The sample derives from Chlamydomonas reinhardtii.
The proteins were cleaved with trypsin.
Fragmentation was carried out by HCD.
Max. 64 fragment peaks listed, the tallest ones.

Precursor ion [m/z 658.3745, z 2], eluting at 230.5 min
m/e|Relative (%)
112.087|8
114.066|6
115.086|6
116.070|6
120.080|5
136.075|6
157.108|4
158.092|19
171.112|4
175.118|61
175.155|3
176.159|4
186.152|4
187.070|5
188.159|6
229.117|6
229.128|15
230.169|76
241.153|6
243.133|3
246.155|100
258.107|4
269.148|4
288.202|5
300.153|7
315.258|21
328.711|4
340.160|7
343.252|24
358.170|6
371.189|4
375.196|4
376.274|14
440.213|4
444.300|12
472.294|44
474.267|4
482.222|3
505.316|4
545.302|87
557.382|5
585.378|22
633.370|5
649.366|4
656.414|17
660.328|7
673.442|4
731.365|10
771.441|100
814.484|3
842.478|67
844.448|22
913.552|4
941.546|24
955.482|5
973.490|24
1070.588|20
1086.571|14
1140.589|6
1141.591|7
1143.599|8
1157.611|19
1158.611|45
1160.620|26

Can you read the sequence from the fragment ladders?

Precursor record: m/z 658.3745 | charge 2+ | neutral mass 1314.734 Da.

With water plus a proton (19.018) as the starting point, the y ladder from the C-terminus reads:
y1 175.118: +156.100 = R
y2 246.155: +71.037 = A
y3 375.196: +129.041 = E
y4 474.267: +99.071 = V
y5 545.302: +71.035 = A
y6 660.328: +115.026 = D
y7 731.365: +71.037 = A
y8 844.448: +113.083 = L/I
y9 973.490: +129.042 = E
Subtracting the last y ion from MH+: 342.25 = L/I with the terminal +229.16

Series: b; read from: N-terminus; start: a proton (1.007):
b1 343.252: +342.245 = L/I with the terminal +229.16
b2 472.294: +129.042 = E
b3 585.378: +113.084 = L/I
b4 656.414: +71.036 = A
b5 771.441: +115.027 = D
b6 842.478: +71.037 = A
b7 941.546: +99.068 = V
b8 1070.588: +129.042 = E
Spacing between the final b ion and MH+ minus water: 227.14 = perhaps A + R, or L/I + N, or Q + V (order unknown)

With a calculated mass of 1314.735 Da, [+229.1629]-LELADAVEAR is the matched peptide. Telling L from I takes more than these masses.

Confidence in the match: high
Fragment matches: 112.087: R-NH3 immonium; 157.108: y1-H2O; 158.092: y1-NH3; 171.112: internal AV; 175.118: y1; 187.070: internal AD; 229.117: internal VE; 229.128: y2-NH3; 230.169: cleaved tag; 243.133: internal EL; 246.155: y2; 258.107: internal ADA; 300.153: internal LAD; 315.258: a1; 343.252: b1; 358.170: y3-NH3; 371.189: internal LADA; 375.196: y3; 444.300: a2; 472.294: b2; 474.267: y4; 545.302: y5; 557.382: a3; 585.378: b3; 649.366: parent-H2O++; 656.414: b4; 660.328: y6; 731.365: y7; 771.441: b5; 814.484: a6; 842.478: b6; 844.448: y8; 913.552: a7; 941.546: b7; 955.482: y9-H2O; 973.490: y9; 1070.588: b8